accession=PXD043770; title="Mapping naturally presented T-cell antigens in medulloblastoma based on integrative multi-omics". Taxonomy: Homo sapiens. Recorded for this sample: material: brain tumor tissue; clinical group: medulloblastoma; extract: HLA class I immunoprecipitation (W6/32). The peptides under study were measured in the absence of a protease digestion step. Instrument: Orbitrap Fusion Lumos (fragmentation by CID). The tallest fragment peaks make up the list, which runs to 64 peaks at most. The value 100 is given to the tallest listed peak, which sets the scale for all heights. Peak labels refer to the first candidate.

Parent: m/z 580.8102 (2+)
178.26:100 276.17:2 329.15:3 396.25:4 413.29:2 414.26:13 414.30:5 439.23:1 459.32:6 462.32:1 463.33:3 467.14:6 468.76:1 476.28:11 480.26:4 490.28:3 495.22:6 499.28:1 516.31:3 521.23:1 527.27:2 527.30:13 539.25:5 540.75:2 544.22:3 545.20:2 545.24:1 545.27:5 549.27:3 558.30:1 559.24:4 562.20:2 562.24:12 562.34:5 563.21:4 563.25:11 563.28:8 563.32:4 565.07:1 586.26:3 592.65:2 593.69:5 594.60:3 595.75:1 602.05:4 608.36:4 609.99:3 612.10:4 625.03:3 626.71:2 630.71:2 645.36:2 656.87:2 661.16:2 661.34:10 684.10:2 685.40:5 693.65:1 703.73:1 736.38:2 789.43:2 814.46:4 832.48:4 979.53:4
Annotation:
y2: 329.15
y5: 661.34
y6: 789.43
y7++: 468.76
b6: 685.40
b7: 832.48
b8: 979.53
b8++: 490.28
b7-H2O: 814.46
Leading candidate: (-17.03)-QLFKGKFFY
P(correct): 90%
Mods: cyclisation to pyroglutamate on the N-terminus
Chemical formula: C61H81N11O12
Theoretical neutral mass: 1159.6066 Da
Explained intensity: 10%
Bond coverage: 6 of 8
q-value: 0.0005